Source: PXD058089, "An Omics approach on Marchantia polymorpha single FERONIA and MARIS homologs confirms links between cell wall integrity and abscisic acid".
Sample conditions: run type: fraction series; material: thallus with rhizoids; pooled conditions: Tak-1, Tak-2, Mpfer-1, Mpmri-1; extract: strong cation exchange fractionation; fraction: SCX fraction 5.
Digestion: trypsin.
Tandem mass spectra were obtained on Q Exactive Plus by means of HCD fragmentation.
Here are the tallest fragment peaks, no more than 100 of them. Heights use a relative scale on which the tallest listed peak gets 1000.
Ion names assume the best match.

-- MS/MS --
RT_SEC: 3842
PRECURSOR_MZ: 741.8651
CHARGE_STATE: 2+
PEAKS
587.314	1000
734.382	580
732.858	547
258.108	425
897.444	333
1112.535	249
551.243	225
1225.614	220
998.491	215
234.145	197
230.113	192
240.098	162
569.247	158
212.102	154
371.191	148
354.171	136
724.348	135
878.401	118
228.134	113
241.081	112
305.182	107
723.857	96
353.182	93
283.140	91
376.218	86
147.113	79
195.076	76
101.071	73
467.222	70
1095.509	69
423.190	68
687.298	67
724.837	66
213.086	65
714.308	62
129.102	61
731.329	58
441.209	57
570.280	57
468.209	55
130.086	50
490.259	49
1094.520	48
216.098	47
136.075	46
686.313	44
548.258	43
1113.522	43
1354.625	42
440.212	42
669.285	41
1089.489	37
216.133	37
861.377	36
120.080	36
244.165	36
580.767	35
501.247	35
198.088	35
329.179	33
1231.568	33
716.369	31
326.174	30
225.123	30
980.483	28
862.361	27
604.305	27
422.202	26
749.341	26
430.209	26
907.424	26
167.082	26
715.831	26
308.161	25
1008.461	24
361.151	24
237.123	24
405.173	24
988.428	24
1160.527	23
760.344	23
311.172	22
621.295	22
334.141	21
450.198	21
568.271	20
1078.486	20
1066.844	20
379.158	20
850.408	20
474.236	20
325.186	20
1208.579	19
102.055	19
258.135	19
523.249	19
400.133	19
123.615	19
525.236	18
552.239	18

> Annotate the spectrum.
147.11 y1 +K
234.15 y2 +S
305.18 y3 +A
376.22 y4 +A
490.26 y5 +N
587.31 y6 +P
734.38 y7 +F
897.44 y8 +Y
998.49 y9 +T
1112.54 y10 +N
1225.61 y11 +L
258.11 b2 +QE
371.19 b3 +L
749.34 b6 +NTY
129.10 y1-H2O
130.09 y1-NH3
216.13 y2-H2O
716.37 y7-H2O
980.48 y9-H2O
1094.52 y10-H2O
1095.51 y10-NH3
548.26 y10-NH3++
604.31 y11-H2O++
240.10 b2-H2O
241.08 b2-NH3
353.18 b3-H2O
467.22 b4-H2O
468.21 b4-NH3
568.27 b5-H2O
731.33 b6-H2O
878.40 b7-H2O
1089.49 b9-H2O
1160.53 b10-H2O
1231.57 b11-H2O
101.07 a1
230.11 a2
732.86 p-H2O++
198.09 int(NT-H2O)
212.10 int(PN)
216.10 int(NT)
228.13 int(LN)
283.14 int(PNA)
311.17 int(LNT-H2O)
329.18 int(LNT)
361.15 int(NTY-H2O)
379.16 int(NTY)
430.21 int(FPNA)
441.21 int(PNAAS)
102.06 Imm-E
120.08 Imm-F
136.08 Imm-Y

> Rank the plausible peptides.
QELNTYFPNAASK
ID confidence: almost certain

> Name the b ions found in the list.
b2, b3 and b6.

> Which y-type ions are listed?
y1, y2, y3, y4, y5, y6, y7, y8, y9, y10 and y11.

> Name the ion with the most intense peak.
Peak at m/z 587.314, assigned y6: the last 6 residues (PNAASK), charge 1+.

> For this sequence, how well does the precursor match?
Calculation gives m/z 741.8648, hence an error of +0.4 ppm.